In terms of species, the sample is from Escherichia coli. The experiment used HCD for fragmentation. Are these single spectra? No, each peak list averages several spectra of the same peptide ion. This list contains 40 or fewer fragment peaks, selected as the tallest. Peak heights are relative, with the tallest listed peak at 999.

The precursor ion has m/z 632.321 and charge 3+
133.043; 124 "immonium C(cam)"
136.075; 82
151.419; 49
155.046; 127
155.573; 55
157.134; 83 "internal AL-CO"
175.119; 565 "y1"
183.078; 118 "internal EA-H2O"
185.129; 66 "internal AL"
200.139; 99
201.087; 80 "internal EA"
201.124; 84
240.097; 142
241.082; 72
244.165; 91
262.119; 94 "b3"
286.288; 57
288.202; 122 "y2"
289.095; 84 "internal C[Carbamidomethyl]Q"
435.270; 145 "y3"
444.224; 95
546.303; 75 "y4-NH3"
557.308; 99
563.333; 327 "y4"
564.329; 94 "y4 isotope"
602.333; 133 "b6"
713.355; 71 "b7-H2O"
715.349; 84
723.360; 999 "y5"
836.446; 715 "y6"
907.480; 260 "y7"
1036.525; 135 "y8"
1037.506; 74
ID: FGGLNIEQEALC[Carbamidomethyl]QFIR, probability 99%
Modifications: carbamidomethylation on C12; Monoisotopic mass: 1893.9407 Da; Explained intensity: 78%; Bonds covered: 10 of 15; Protein match: Transcriptional repressor PaaX (paaX, P76086); Residues: 301-316; Protein's organism: Escherichia coli; Stretches of unproven order: F1-G3, L4-I6, E7-Q8